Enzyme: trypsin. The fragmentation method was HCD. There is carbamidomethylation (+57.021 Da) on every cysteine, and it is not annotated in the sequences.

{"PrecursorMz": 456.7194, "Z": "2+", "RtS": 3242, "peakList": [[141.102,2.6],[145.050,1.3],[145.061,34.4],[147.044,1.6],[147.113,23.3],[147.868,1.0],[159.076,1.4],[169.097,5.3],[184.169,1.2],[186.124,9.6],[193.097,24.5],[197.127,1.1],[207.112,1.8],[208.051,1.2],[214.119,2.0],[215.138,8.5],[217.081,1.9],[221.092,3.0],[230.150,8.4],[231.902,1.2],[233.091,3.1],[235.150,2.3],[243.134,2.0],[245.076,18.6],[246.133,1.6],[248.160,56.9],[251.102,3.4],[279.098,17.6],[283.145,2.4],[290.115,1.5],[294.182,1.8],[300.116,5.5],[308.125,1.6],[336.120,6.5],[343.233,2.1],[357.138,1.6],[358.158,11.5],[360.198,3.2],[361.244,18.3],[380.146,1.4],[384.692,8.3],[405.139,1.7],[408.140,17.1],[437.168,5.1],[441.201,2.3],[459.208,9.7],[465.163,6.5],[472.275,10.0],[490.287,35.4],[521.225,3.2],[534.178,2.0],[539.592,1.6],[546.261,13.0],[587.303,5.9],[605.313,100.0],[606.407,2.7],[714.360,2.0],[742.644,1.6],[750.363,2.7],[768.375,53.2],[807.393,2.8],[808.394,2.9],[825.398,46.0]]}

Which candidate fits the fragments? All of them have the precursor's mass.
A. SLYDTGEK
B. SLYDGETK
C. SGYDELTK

The answer is C. Matching b and y ions: 2 for A, 3 for B and 10 for C.

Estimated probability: 99%
Annotation:
b2: 145.061
y1: 147.113
internal GY-CO: 193.097
internal LT-H2O: 197.127
internal LT: 215.138
internal DE-CO: 217.081
internal GY: 221.092
y2-H2O: 230.150
internal EL: 243.134
internal DE: 245.076
y2: 248.160
internal YD-CO: 251.102
internal YD: 279.098
b3-H2O: 290.115
b3: 308.125
internal GYD: 336.120
y3-H2O: 343.233
internal DEL: 358.158
y3: 361.244
y6²⁺: 384.692
b4-H2O: 405.139
internal YDE: 408.140
internal DELT: 459.208
internal GYDE: 465.163
y4-H2O: 472.275
y4: 490.287
internal YDEL: 521.225
b5-H2O: 534.178
y5-H2O: 587.303
y5: 605.313
y6-H2O: 750.363
y6: 768.375
y7-H2O: 807.393
y7-H2O+i: 808.394
y7: 825.398